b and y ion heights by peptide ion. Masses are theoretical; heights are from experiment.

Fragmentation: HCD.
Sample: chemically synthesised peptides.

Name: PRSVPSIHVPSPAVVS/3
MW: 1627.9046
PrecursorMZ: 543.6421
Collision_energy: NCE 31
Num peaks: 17
106.050 40 y1
205.118 182 y2
254.161 4 b2
369.219 4 b7++
437.748 153 b8++
440.262 24 b4
487.283 158 b9++
535.809 30 b10++
579.325 254 b11++
624.346 6 b6
663.370 999 b13++
712.904 681 b14++
737.430 61 b7
762.438 15 b15++
874.489 51 b8
973.558 428 b9
1157.643 14 b11

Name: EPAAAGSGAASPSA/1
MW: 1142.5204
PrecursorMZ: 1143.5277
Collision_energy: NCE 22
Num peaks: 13
274.140 60 y3
361.172 53 y4
560.267 81 y7
584.267 63 b7
641.289 48 b8
647.299 54 y8
704.321 193 y9
712.326 290 b9
775.358 113 y10
783.363 377 b10
846.395 70 y11
870.395 999 b11
1054.480 92 b13

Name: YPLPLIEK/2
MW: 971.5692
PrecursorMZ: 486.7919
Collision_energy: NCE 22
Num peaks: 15
147.113 39 y1
261.123 214 b2
276.155 23 y2
300.192 12 y5++
356.734 89 y6++
374.207 133 b3
389.239 13 y3
405.260 999 y7++
502.324 12 y4
584.344 12 b5
599.376 446 y5
697.428 20 b6
712.460 310 y6
809.513 246 y7
826.471 33 b7

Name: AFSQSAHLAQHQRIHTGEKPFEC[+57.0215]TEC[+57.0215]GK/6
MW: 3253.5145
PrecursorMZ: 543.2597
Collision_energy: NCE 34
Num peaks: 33
147.113 829 y1
204.134 619 y2
219.113 560 b2
247.107 35 y4++
297.631 31 y5++
306.145 710 b3
364.165 999 y3
365.169 159 b7++
377.647 76 y6++
421.711 21 b8++
434.203 28 b4
462.201 65 y11+++
493.208 308 y4
521.259 33 b10++
564.228 711 y9++
594.255 437 y5
598.271 117 y15+++
605.312 82 b16+++
628.276 132 y10++
650.305 36 y16+++
667.333 374 b18+++
692.991 94 y17+++
721.308 44 y12++
738.677 100 y18+++
754.286 432 y6
771.832 67 y13++
781.364 124 y19+++
805.043 317 y20+++
842.737 268 y21+++
888.424 101 y22+++
1030.397 191 y8
1107.513 43 y18++
1127.450 499 y9

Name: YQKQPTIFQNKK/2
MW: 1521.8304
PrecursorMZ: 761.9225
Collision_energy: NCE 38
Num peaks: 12
147.113 120 y1
275.208 100 y2
292.129 638 b2
389.251 193 y3
420.224 104 b3
517.309 172 y4
548.283 433 b4
664.378 333 y5
777.462 97 y6
878.509 104 y7
975.562 999 y8
1231.716 119 y10

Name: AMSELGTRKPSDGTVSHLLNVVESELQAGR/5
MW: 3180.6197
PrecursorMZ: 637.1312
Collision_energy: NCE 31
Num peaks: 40
175.119 121 y1
203.085 64 b2
216.122 16 y4++
232.140 131 y2
272.664 66 y5++
290.117 25 b3
303.178 417 y3
380.701 24 y7++
419.159 35 b4
431.236 637 y4
532.244 17 b5
544.320 535 y5
585.621 184 b17+++
623.316 206 b18+++
637.009 21 y18+++
661.011 132 b19+++
673.363 120 y6
675.352 51 y19+++
699.025 999 b20+++
704.362 16 y20+++
732.048 581 b21+++
760.395 281 y7
765.070 56 b22+++
782.926 40 y14++
808.085 67 b23+++
809.399 83 b16++
837.095 21 b24+++
846.414 26 b8
877.928 134 b17++
889.437 275 y8
934.470 79 b18++
974.509 32 b9
988.506 23 y9
991.012 52 b19++
1037.535 18 y29+++
1048.034 86 b20++
1097.568 120 b21++
1147.102 50 b22++
1211.623 19 b23++
1273.620 15 b12

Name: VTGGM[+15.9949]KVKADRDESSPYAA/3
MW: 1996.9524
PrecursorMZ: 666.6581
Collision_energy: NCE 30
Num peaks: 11
161.092 599 y2
201.123 174 b2
324.155 43 y3
421.208 104 y4
789.383 999 b15++
837.909 153 b16++
870.915 60 y16++
899.425 156 y17++
919.441 982 b17++
949.949 96 y18++
954.960 192 b18++

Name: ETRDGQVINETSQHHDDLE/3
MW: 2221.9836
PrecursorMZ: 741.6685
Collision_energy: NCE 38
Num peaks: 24
148.060 220 y1
231.098 17 b2
261.145 73 y2
344.156 43 b6++
387.199 64 b3
393.691 48 b7++
491.198 16 y4
502.226 117 b4
541.231 133 y9++
559.247 130 b5
571.775 14 b10++
622.299 19 b11++
628.257 304 y5
687.306 999 b6
765.316 172 y6
786.374 822 b7
899.458 111 b8
980.407 60 y8
981.930 22 b17++
1013.501 97 b9
1081.454 52 y9
1142.544 29 b10
1210.497 19 y10
1324.540 28 y11

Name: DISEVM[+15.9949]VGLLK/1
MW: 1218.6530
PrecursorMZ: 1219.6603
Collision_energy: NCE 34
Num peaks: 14
147.113 232 y1
229.118 307 b2
260.197 278 y2
316.150 421 b3
373.281 151 y3
430.302 999 y4
445.193 719 b4
529.371 495 y5
544.261 498 b5
676.406 185 y6
691.297 318 b6
775.475 106 y7
790.365 72 b7
847.387 118 b8

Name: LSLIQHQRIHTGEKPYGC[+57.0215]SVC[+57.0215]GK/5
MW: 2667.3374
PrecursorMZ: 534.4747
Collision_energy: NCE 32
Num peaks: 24
147.113 184 y1
201.123 999 b2
204.134 342 y2
314.207 144 b3
355.652 44 y6++
364.165 603 y3
463.233 146 y4
488.788 94 b8++
514.220 516 y9++
527.238 57 y14+++
550.265 330 y5
578.268 114 y10++
616.966 123 y16+++
659.652 353 y17+++
671.300 138 y12++
705.339 989 y18+++
710.296 177 y6
721.824 216 y13++
748.025 732 y19+++
767.317 620 y7
785.720 599 y20+++
790.353 95 y14++
930.381 263 y8
1027.434 479 y9